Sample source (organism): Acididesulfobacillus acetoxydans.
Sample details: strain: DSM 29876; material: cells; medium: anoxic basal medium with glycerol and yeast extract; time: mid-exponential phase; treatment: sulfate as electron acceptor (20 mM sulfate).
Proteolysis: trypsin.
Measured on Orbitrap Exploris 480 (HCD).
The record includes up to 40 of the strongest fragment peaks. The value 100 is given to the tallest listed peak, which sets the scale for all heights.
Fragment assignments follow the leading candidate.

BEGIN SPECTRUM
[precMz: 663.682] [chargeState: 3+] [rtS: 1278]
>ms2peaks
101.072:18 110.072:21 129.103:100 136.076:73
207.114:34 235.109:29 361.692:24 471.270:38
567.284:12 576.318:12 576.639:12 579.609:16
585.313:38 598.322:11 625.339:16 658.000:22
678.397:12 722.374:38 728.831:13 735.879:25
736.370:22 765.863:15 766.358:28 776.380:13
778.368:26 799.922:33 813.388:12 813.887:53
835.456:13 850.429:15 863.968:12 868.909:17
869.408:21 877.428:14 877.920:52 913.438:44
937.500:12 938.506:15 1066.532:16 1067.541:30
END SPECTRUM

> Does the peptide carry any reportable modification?
The answer is no.

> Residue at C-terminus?
The residue is arginine (R).

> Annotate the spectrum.
471.270: y4, 585.313: y5, 722.374: y6, 361.692: y6++, 835.456: y7, 735.879: y12++, 799.922: y13++, 863.968: y14++, 576.318: y14+++, 937.500: y15++, 625.339: y15+++, 235.109: a2, 658.000: parent-NH3+++, 101.072: Q immonium, 110.072: H immonium, 136.076: Y immonium

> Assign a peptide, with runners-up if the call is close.
DFKKTEYELLHNPQAR - 0.99